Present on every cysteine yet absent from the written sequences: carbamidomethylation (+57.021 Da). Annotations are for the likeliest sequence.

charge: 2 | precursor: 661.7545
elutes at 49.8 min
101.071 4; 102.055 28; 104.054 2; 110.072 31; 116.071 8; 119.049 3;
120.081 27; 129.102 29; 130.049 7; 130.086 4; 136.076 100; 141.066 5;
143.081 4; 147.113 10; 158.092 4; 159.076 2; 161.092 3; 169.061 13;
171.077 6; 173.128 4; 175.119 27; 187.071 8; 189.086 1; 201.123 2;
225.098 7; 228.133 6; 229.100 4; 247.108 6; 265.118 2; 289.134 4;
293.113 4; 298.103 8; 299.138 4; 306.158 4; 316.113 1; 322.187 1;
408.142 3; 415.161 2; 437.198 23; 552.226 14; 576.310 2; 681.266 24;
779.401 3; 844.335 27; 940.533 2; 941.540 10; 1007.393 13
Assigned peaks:
- 175.119: y1 +R
- 306.158: y2 +M
- 437.198: y3 +M
- 552.226: y4 +D
- 681.266: y5 +E
- 844.335: y6 +Y
- 1007.393: y7 +Y
- 187.071: b2 +EG
- 316.113: b3 +E
- 158.092: y1-NH3
- 289.134: y2-NH3
- 169.061: b2-H2O
- 298.103: b3-H2O
- 102.055: a1
- 159.076: a2
- 265.118: internal EY-CO
- 293.113: internal EY
- 408.142: internal YED
- 104.054: imm(M)
- 136.076: imm(Y)
Matches:
1) EGEYYEDMMR (prob. 99%)
Modified residues: none | Calculated monoisotopic mass: 1321.4955 Da | Precursor error: -0.8 ppm

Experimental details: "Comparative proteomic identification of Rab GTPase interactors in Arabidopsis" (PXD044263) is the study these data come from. The sample comes from Arabidopsis thaliana. Digestion enzyme: trypsin. Instrument of acquisition: Q Exactive.